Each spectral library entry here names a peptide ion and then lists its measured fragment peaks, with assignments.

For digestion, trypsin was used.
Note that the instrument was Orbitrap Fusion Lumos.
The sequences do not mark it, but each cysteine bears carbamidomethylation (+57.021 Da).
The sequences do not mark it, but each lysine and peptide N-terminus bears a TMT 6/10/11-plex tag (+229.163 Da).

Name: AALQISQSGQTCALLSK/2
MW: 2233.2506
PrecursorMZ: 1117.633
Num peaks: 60
100.079 4
102.319 5
105.693 6
106.638 5
110.988 5
117.160 5
117.245 6
121.046 5
122.129 5
136.138 6
143.757 7
151.981 6
171.076 7
181.729 6
181.962 7
189.106 7
193.222 8
199.408 7
230.170 100 cleaved tag
271.786 7
273.212 14 a1
274.565 8
279.765 7
301.207 47 b1
307.377 8
309.301 9
333.121 9 internal-TCA
335.800 9
344.250 22 a2
367.454 8
372.244 65 b2
376.275 25 y1
402.660 7
420.395 9
424.959 9
457.333 19 a3
463.307 51 y2
485.328 67 b3
502.355 11
572.980 9
576.392 31 y3
582.361 8
585.388 10 a4
613.387 93 b4
689.477 19 y4
726.470 35 b5
813.502 20 b6
920.547 13 y6
923.991 10
941.557 16 b7
989.283 10
1021.595 10 y7
1028.591 16 b8
1109.116 12 parent-NH3(2+)
1184.687 10
1293.705 23 y10
1487.635 9
1508.792 17 y12
1698.454 11
1876.172 10
Match probability: 99%

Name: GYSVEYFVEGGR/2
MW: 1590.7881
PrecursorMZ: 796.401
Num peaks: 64
112.087 9 imm. R-NH3
115.086 8
120.080 26 imm. F
136.075 25 imm. Y
158.092 16 y1-NH3
175.118 40 y1
175.155 6
188.159 10
219.112 6
219.149 9
229.117 8 internal-VE
230.161 7
230.170 83 cleaved tag
232.140 5 y2
257.160 6
272.135 17 y3-NH3
283.143 10 internal-YF-CO
287.191 29 b1
289.161 68 y3
305.112 11
311.138 7 internal-YF
376.150 22
376.275 7
401.176 5 y4-NH3
401.287 5
404.228 9
418.203 7 y4
422.259 21 a2
450.254 17 b2
473.293 7
515.727 6
517.273 10 y5
519.275 5 b3-H2O
537.286 37 b3
603.346 6
608.360 15 a4
611.354 5
636.355 25 b4
642.875 5
664.341 10 y6
696.381 13
712.692 5
737.402 8 a5
765.397 100 b5
781.396 5
786.491 7
787.396 13 parent-H2O(2+)
827.404 22 y7
900.465 16 a6
928.460 76 b6
956.445 21 y8
1047.527 9 a7
1055.514 16 y9
1075.529 41 b7
1142.546 21 y10
1174.595 17 b8
1191.611 6
1271.976 6
1303.642 8 b9
1305.611 14 y11
1362.634 22
1419.659 7
1433.666 48
1435.781 9
Match probability: 99%

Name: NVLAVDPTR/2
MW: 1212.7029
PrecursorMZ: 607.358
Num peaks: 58
143.081 1
148.006 1
158.092 3 y1-NH3
171.076 5
171.113 3 internal-AV
175.119 26 y1
188.159 2
199.108 4 internal-PT
216.134 2
230.170 15 cleaved tag
259.140 5 y2-NH3
269.125 1
272.124 2
273.212 1
276.166 2 y2
293.172 1
300.119 7
311.182 8
313.187 2
316.218 5 a1
329.193 4
338.182 2
344.213 23 b1
355.209 6 y3-H2O
356.193 15 y3-NH3
371.192 1
373.219 100 y3
399.187 1
415.287 13 a2
429.209 3
443.281 24 b2
446.236 2
471.220 2 y4-NH3
486.225 1
528.370 2 a3
539.339 1 b3-NH3
556.365 23 b3
587.316 1 y5
598.845 2 parent-NH3(2+)
599.408 2 a4
610.376 1 b4-NH3
627.403 24 b4
658.351 2 y6
698.476 1 a5
702.353 7
726.471 10 b5
743.497 1
769.512 2
771.435 4 y7
815.437 5
824.472 3 b6-NH3
841.498 45 b6
870.504 3 y8
914.505 2
984.546 2
1055.585 4
1056.582 9
1059.590 6
Match probability: 99%

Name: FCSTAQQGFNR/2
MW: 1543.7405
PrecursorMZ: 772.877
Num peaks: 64
112.087 4 imm. R-NH3
120.081 10 imm. F
158.092 5 y1-NH3
173.149 8
175.119 23 y1
186.153 4
188.159 10
230.170 100 cleaved tag
240.097 5
255.108 6
272.135 12 y2-NH3
287.192 12
288.135 4
297.120 4
349.244 12 a1
372.280 8
376.276 11
377.239 19 b1
389.692 4
400.276 15
402.178 5
416.193 4
493.252 8 y4
499.345 9
509.275 7 a2
520.329 4
537.270 13 b2
555.266 5
556.366 7
596.307 4 a3
604.286 6 y5-NH3
621.311 5 y5
624.302 9 b3
657.415 9
681.324 5
685.410 11
688.421 5
697.355 7 a4
703.372 4
707.340 9 b4-H2O
708.416 8
725.351 20 b4
749.369 5 y6
778.379 6 b5-H2O
796.388 23 b5
813.413 8
820.407 9 y7
858.490 12
896.451 4 a6
921.459 6 y8
924.448 20 b6
1008.489 14 y9
1045.560 4
1052.508 11 b7
1109.528 7 b8
1168.519 22 y10
1228.599 4
1315.589 12
1369.600 7
1372.606 5
1386.625 33
1387.762 5
1478.843 6
1526.736 4
Match probability: 99%

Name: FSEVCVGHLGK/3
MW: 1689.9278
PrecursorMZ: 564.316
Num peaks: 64
110.071 41 imm. H
133.043 13 imm. C(cam)
167.092 12 internal-GH-CO
173.149 3
178.061 2
178.281 2
188.159 2
195.087 10 internal-GH
223.155 7 internal-HL-CO
229.166 2
230.170 25 cleaved tag
232.111 2 internal-VC-CO
248.180 2
251.150 7 internal-HL
260.106 3 internal-VC
266.160 2
275.171 2
278.181 1
294.155 3 internal-VGH
300.198 2
342.223 10 y4(2+)
343.253 2
346.693 2
349.243 3 a1
353.215 5
376.275 15 y1
377.238 7 b1
378.716 4
381.205 2
421.292 3
426.710 2
432.294 3
433.297 100 y2
464.270 7 b2
490.322 5
500.283 3 y7(2+)
545.380 2
546.381 76 y3
556.366 2
575.301 2 b3-H2O
592.351 2
593.313 54 b3
627.381 6
657.855 1 y10(2+)
664.387 7 a4
683.440 10 y4
692.381 44 b4
709.406 2
728.428 2
740.461 25 y5
761.403 18
824.417 17 a5
839.530 4 y6
852.412 46 b5
860.472 2
923.485 5 a6
951.480 16 b6
964.518 2
980.504 2 a7
999.562 4 y7
1008.501 50 b7
1117.565 13 a8
1145.561 8 b8
1532.806 4
Match probability: 99%